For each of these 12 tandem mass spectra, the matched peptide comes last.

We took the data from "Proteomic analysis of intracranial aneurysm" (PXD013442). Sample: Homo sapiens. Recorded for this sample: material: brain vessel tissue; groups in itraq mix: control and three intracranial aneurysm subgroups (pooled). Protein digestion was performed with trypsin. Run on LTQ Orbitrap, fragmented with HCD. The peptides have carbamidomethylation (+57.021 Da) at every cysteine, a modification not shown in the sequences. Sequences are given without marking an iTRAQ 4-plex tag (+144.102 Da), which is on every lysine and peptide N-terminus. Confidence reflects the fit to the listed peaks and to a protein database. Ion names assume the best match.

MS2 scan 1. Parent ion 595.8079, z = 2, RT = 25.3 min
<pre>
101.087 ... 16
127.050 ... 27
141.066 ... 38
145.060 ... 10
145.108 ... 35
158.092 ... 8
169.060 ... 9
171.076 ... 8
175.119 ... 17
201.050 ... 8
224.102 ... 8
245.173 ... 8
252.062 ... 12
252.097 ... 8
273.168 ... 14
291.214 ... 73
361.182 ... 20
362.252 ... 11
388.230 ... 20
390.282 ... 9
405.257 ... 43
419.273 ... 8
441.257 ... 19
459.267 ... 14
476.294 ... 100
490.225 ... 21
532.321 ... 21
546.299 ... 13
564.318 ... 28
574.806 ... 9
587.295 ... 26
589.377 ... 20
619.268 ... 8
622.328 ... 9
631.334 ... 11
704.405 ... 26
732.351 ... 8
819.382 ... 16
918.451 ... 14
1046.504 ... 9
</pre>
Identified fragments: 175.119 -> y1 +R; 361.182 -> y3 +GE; 490.225 -> y4 +E; 619.268 -> y5 +E; 732.351 -> y6 +I; 819.382 -> y7 +S; 918.451 -> y8 +V; 273.168 -> b1 +Q; 459.267 -> b3 +VS; 158.092 -> y1-NH3; 441.257 -> b3-H2O; 245.173 -> a1; 587.295 -> p-NH3²⁺; 145.108 -> intact tag
Leading candidate: QVSIEEGER
Estimated confidence: secure

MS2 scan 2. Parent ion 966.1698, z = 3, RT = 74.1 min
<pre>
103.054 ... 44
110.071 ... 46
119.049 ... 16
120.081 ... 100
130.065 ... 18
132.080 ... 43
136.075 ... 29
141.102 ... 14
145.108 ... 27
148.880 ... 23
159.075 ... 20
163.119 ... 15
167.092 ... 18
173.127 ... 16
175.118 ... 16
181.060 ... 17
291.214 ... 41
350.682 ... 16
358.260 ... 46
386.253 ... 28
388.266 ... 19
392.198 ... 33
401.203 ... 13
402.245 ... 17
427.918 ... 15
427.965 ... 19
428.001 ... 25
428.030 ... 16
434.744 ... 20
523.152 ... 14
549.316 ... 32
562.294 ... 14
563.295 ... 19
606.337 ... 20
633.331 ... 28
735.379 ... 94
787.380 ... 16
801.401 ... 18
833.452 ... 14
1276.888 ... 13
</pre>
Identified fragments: 175.118 -> y1 +R; 562.294 -> y5; 633.331 -> y6 +A; 833.452 -> y8 +SI; 563.295 -> b4; 350.682 -> b5²⁺ +H; 801.401 -> b6 +T; 401.203 -> b6²⁺; 392.198 -> b6-H2O²⁺; 110.071 -> immonium H; 120.081 -> immonium F; 145.108 -> intact tag
Leading candidate: FAAEHTIFASNTSSLQITSIANATTR
Estimated confidence: probable
Taxon: Homo sapiens

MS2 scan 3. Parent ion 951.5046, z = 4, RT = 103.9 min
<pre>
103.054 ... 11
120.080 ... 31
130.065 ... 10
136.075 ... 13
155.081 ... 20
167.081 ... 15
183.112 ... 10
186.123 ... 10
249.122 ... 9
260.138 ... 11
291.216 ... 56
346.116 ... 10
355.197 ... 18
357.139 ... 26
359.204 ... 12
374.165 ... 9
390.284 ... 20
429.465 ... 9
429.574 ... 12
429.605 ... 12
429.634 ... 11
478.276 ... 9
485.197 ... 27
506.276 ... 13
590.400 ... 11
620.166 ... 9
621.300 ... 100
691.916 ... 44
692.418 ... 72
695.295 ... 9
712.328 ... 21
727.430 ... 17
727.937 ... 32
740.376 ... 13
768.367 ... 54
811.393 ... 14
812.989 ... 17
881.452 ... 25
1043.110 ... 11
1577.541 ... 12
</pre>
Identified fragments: 291.216 -> y1 +K; 390.284 -> y2 +V; 590.400 -> y4 +SL; 691.916 -> y12²⁺; 727.430 -> y13²⁺ +A; 260.138 -> b1 +D; 359.204 -> b2 +V; 506.276 -> b3 +F; 621.300 -> b4 +D; 768.367 -> b5 +F; 881.452 -> b6 +I; 478.276 -> a3; 740.376 -> a5; 155.081 -> int(PG); 346.116 -> int(CQG); 355.197 -> int(IPGS); 357.139 -> int(PGSD); 485.197 -> int(PGSDQ); 120.080 -> immonium F; 692.418 -> y12²⁺ isotope
Leading candidate: DVFDFIPGSDQLNVISCQGLAPSQGRPGLSLVK
Estimated confidence: probable
Taxon: Homo sapiens

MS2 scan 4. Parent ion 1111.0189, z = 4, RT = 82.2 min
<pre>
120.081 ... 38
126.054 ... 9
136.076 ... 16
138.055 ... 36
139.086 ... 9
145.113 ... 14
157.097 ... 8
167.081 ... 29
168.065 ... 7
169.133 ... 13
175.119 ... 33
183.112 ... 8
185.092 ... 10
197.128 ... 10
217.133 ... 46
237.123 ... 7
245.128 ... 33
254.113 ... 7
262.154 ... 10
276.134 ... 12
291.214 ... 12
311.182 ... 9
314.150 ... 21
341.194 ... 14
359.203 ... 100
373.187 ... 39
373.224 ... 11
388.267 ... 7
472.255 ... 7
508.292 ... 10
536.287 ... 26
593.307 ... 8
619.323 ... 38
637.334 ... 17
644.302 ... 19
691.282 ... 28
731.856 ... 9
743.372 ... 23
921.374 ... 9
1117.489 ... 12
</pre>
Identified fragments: 175.119 -> y1 +R; 262.154 -> y2 +S; 359.203 -> y3 +P; 691.282 -> y6 +GCD; 921.374 -> y8 +TE; 1117.489 -> y10 +PV; 373.224 -> b2 +VE; 536.287 -> b3 +Y; 637.334 -> b4 +T; 731.856 -> b11²⁺; 245.128 -> y2-NH3; 341.194 -> y3-H2O; 619.323 -> b4-H2O; 508.292 -> a3; 157.097 -> int(SP-CO); 167.081 -> int(SP-H2O); 169.133 -> int(PV-CO); 185.092 -> int(SP); 197.128 -> int(PV); 276.134 -> int(FQ); 373.187 -> int(PFQ); 472.255 -> int(PFQV); 644.302 -> int(PSSPFQ); 120.081 -> immonium F; 136.076 -> immonium Y
Leading candidate: VEYTPYEEGLHSVDVTYDGSPVPSSPFQVPVTEGCDPSR
Estimated confidence: probable
Taxon: Homo sapiens

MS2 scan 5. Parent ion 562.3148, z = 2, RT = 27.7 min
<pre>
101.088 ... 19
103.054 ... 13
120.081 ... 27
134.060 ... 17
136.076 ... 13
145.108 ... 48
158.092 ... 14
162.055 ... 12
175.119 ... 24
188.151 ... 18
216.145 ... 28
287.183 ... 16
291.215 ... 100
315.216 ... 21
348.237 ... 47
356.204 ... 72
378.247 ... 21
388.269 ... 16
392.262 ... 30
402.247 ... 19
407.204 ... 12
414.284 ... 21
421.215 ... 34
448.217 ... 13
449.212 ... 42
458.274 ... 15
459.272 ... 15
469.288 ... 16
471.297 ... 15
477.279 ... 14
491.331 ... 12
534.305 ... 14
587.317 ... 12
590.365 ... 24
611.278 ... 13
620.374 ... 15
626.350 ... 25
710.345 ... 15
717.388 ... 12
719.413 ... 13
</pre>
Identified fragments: 175.119 -> y1 +R; 448.217 -> y4 +TGD; 611.278 -> y5 +Y; 710.345 -> y6 +V; 315.216 -> b2 +GI; 414.284 -> b3 +V; 158.092 -> y1-NH3; 136.076 -> immonium Y; 145.108 -> intact tag
Leading candidate: GIVVYTGDR
Estimated confidence: probable
Taxon: Homo sapiens

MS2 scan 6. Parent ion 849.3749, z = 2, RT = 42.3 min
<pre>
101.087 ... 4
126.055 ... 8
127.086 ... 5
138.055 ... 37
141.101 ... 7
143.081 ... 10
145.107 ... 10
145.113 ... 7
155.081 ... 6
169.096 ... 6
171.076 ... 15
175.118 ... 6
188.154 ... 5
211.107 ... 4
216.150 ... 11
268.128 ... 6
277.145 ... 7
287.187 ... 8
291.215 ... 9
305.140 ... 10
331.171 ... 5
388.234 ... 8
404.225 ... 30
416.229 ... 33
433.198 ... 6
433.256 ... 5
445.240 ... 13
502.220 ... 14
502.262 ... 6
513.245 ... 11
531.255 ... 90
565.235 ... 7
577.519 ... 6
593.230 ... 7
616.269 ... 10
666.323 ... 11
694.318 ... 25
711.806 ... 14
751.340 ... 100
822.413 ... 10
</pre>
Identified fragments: 175.118 -> y1 +R; 404.225 -> y4 +ATG; 305.140 -> b1 +C; 433.198 -> b2 +Q; 593.230 -> b3 +C; 502.220 -> y5-NH3; 277.145 -> a1; 565.235 -> a3; 145.107 -> intact tag
Leading candidate: CQCPSGMTLDATGR
Estimated confidence: probable
Taxon: Homo sapiens

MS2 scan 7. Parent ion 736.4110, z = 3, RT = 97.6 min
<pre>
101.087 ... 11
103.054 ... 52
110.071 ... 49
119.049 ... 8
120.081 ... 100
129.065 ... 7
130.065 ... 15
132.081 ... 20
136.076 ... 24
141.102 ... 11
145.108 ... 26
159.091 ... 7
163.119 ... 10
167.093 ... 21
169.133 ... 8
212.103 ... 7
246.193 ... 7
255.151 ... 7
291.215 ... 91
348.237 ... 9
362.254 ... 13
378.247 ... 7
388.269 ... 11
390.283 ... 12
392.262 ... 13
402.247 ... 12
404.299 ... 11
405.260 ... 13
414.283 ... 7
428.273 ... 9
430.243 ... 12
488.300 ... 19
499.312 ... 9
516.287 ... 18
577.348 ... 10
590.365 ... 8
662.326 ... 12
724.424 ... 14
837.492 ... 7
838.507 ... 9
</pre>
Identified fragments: 291.215 -> y1 +K; 405.260 -> b2 +FL; 577.348 -> b4 +TA; 724.424 -> b5 +F; 837.492 -> b6 +L; 516.287 -> y3-NH3; 488.300 -> b3-H2O; 110.071 -> immonium H; 120.081 -> immonium F; 145.108 -> intact tag
Leading candidate: FLTAFLVQISAHSDQNK
Estimated confidence: probable
Taxon: Homo sapiens

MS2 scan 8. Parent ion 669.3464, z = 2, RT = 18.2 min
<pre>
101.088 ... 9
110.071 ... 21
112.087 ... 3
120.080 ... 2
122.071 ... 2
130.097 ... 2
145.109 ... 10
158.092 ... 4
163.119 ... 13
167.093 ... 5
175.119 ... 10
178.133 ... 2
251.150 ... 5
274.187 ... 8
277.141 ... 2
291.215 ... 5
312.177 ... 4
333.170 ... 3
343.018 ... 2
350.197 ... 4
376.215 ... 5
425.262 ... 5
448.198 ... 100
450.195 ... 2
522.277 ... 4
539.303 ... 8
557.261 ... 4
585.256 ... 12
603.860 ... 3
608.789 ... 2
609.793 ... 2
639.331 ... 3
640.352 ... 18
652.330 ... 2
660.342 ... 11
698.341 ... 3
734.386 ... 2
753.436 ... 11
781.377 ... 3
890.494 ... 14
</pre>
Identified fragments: 175.119 -> y1 +R; 312.177 -> y2 +H; 425.262 -> y3 +L; 539.303 -> y4 +N; 640.352 -> y5 +T; 753.436 -> y6 +L; 890.494 -> y7 +H; 333.170 -> b2 +MG; 448.198 -> b3 +D; 585.256 -> b4 +H; 698.341 -> b5 +L; 158.092 -> y1-NH3; 522.277 -> y4-NH3; 781.377 -> b6-H2O; 557.261 -> a4; 660.342 -> p-H2O²⁺; 251.150 -> int(HL); 110.071 -> immonium H; 112.087 -> immonium R-NH3; 145.109 -> intact tag
Leading candidate: MGDHLTNLHR
Estimated confidence: secure
Taxon: Homo sapiens

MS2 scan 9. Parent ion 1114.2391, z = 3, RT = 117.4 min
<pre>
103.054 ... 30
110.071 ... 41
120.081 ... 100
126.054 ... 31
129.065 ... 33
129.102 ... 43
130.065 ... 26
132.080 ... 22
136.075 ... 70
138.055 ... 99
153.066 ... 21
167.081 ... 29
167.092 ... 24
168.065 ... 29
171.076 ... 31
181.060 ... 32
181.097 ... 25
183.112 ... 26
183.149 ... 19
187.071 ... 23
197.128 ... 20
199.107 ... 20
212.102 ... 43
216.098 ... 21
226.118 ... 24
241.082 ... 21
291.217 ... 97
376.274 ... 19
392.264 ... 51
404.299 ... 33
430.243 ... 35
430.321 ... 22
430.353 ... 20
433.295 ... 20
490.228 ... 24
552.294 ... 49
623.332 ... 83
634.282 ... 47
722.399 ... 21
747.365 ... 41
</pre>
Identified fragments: 291.217 -> y1 +K; 392.264 -> y2 +T; 552.294 -> y3 +C; 623.332 -> y4 +A; 722.399 -> y5 +V; 490.228 -> b3 +TED; 634.282 -> b5 +SG; 747.365 -> b6 +L
Leading candidate: TEDSGLQTQVIAAATQCALSTSQLVACTK
Estimated confidence: probable
Taxon: Homo sapiens

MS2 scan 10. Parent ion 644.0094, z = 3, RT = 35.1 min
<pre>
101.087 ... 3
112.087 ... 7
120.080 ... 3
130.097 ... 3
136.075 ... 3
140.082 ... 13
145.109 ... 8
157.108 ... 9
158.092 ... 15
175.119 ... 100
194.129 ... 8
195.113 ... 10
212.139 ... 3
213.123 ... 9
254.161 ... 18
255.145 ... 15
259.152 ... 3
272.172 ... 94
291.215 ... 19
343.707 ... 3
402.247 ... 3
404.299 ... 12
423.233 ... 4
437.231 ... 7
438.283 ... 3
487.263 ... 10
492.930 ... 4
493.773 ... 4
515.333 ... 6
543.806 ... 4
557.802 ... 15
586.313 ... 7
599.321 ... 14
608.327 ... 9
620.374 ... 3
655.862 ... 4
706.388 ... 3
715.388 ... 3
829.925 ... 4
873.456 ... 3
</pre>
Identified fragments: 175.119 -> y1 +R; 272.172 -> y2 +P; 259.152 -> b1 +N; 487.263 -> b3 +ID; 873.456 -> b6 +RTE; 437.231 -> b6²⁺; 493.773 -> b7²⁺ +L; 557.802 -> b8²⁺ +Q; 608.327 -> b9²⁺ +T; 715.388 -> b11²⁺ +IT; 829.925 -> b13²⁺ +ND; 157.108 -> y1-H2O; 158.092 -> y1-NH3; 254.161 -> y2-H2O; 255.145 -> y2-NH3; 599.321 -> b9-H2O²⁺; 655.862 -> b10-H2O²⁺; 706.388 -> b11-H2O²⁺; 112.087 -> immonium R-NH3; 145.109 -> intact tag
Leading candidate: NIDRTELQTITNDPR
Estimated confidence: secure
Taxon: Homo sapiens

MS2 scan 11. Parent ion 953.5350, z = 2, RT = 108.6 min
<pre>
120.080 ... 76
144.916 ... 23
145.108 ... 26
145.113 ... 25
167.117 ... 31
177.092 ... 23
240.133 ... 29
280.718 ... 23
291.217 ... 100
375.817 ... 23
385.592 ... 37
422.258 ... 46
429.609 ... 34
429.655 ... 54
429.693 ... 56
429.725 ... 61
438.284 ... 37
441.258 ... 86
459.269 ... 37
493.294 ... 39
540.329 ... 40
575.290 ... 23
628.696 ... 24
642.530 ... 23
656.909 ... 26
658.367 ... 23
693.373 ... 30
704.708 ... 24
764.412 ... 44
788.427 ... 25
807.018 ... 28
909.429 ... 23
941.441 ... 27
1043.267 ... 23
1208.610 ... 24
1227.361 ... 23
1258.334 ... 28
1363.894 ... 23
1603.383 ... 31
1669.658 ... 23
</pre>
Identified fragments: 291.217 -> y1 +K; 422.258 -> y2 +M; 493.294 -> y3 +A; 693.373 -> y5 +AE; 764.412 -> y6 +A; 459.269 -> b4; 788.427 -> b7 +VTE; 441.258 -> b4-H2O; 540.329 -> b5-H2O
Leading candidate: VAGSVTELIQAAEAMK
Estimated confidence: probable
Taxon: Homo sapiens

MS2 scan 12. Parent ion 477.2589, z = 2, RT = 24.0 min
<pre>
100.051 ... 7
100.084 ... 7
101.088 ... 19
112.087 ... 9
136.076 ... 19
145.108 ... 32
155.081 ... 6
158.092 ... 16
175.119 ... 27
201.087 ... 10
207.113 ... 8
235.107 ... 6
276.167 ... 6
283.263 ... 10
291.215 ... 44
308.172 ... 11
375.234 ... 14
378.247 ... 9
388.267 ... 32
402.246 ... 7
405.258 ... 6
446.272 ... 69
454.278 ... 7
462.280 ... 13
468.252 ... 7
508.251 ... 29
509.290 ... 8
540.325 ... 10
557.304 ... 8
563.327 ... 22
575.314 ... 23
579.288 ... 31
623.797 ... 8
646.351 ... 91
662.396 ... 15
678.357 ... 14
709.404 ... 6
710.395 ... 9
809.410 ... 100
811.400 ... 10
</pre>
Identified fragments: 175.119 -> y1 +R; 276.167 -> y2 +T; 375.234 -> y3 +V; 446.272 -> y4 +A; 575.314 -> y5 +E; 646.351 -> y6 +A; 308.172 -> b1 +Y; 508.251 -> b3 +AE; 579.288 -> b4 +A; 678.357 -> b5 +V; 158.092 -> y1-NH3; 557.304 -> y5-H2O; 468.252 -> p-H2O²⁺; 201.087 -> int(AE); 112.087 -> immonium R-NH3; 136.076 -> immonium Y; 145.108 -> intact tag
Leading candidate: YAEAVTR
Estimated confidence: secure
Taxon: Homo sapiens